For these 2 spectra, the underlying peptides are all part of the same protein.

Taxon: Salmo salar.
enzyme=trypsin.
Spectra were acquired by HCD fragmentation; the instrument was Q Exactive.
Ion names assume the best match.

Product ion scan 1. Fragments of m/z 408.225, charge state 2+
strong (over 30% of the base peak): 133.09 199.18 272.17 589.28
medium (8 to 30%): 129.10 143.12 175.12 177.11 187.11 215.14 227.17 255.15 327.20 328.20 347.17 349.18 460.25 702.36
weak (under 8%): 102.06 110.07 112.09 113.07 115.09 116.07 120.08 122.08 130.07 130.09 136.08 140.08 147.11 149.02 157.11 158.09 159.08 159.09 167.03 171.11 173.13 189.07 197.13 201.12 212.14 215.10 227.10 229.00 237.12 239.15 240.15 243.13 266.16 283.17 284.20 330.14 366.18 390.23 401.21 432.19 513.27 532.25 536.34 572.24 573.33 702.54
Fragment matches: 102.06 = Imm-E | 112.09 = Imm-R-NH3 | 143.12 = LG-CO internal | 157.11 = y1-H2O | 158.09 = y1-NH3 | 171.11 = LG internal | 175.12 = y1 | 189.07 = GM internal | 199.18 = a2 | 227.10 = EP internal | 227.17 = b2 | 255.15 = y2-NH3 | 272.17 = y2 | 284.20 = b3 | 401.21 = y3 | 532.25 = y4 | 589.28 = y5 | 702.36 = y6
Interpretation: ILGMEPR
Conf.: very strong

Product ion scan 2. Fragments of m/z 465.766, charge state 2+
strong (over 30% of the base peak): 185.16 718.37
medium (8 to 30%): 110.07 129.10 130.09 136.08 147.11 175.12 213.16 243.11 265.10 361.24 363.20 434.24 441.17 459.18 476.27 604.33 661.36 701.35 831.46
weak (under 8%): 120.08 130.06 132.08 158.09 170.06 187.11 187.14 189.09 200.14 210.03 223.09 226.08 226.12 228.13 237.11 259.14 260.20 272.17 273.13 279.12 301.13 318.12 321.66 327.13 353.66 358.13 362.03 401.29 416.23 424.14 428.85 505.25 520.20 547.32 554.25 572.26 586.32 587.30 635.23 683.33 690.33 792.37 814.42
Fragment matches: 129.10 = y1-H2O | 130.09 = y1-NH3 | 147.11 = y1 | 185.16 = a2 | 200.14 = LN-CO internal | 213.16 = b2 | 228.13 = LN internal | 243.11 = NQ internal | 260.20 = y2 | 358.13 = NQD internal | 361.24 = y3 | 416.23 = y7^2 | 459.18 = NQDT internal | 476.27 = y4 | 586.32 = y5-H2O | 587.30 = y5-NH3 | 604.33 = y5 | 701.35 = y6-NH3 | 718.37 = y6 | 814.42 = y7-NH3 | 831.46 = y7
Interpretation: VLNQDTIK
Conf.: very strong

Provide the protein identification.
Complement component C9 (c9, A0A1S3LT49).

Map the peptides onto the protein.
ILGMEPR (167-173), VLNQDTIK (359-366).

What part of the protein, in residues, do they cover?
15 of 602 amino acid residues (2%).